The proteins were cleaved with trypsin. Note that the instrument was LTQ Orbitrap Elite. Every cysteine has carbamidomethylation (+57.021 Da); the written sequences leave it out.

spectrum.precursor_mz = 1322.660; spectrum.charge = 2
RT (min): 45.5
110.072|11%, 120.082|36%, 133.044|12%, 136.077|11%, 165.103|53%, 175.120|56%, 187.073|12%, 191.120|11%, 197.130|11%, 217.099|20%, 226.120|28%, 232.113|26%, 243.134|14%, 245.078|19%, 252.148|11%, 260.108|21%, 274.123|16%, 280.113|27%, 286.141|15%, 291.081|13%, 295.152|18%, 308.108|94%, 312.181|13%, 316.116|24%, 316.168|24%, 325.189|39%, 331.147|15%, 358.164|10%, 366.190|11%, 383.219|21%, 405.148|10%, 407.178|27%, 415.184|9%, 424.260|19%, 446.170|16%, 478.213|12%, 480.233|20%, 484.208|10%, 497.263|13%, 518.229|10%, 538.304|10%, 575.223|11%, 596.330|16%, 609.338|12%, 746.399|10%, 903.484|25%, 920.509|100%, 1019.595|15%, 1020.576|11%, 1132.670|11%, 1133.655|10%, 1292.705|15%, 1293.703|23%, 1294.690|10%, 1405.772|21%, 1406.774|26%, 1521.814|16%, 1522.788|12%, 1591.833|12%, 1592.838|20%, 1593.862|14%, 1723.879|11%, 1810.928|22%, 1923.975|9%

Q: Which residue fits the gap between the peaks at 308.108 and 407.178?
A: The spacing comes out at 99.070. That corresponds to valine (V), residue mass 99.068.

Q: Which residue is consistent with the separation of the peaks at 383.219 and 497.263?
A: A difference of 114.044 is observed; it matches asparagine (N), residue mass 114.043.

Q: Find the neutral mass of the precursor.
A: 2643.305 Da, calculated as (m/z − 1.00728) × 2.

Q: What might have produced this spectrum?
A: FCVADELSMADICLVPQVVNAHR
Confidence: confident

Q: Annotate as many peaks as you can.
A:
175.120  y1
312.181  y2
383.219  y3
497.263  y4
596.330  y5
920.509  y8
1019.595  y9
1132.670  y10
1292.705  y11
1405.772  y12
1591.833  y14
308.108  b2
407.178  b3
478.213  b4
295.152  y2-NH3
366.190  y3-NH3
480.233  y4-NH3
903.484  y8-NH3
575.223  b5-H2O
280.113  a2
187.073  AD internal
197.130  VP internal
226.120  PQ internal
232.113  CV-CO internal
243.134  EL internal
245.078  DE internal
260.108  CV internal
274.123  IC internal
286.141  VAD internal
316.116  ADE internal
325.189  VPQ internal
331.147  CVA internal
358.164  DEL internal
405.148  SMAD internal
415.184  VADE internal
424.260  VPQV internal
446.170  CVAD internal
538.304  PQVVN internal
609.338  PQVVNA internal
110.072  imm(H)
120.082  imm(F)
133.044  imm(C(cam))
1293.703  y11 13C
1406.774  y12 13C
1592.838  y14 13C

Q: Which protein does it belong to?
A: maleylacetoacetate isomerase (CSKR_111419, A0A8T1LXU6, Clonorchis sinensis), residues 154 to 176; number of other genes with the same peptide: 1.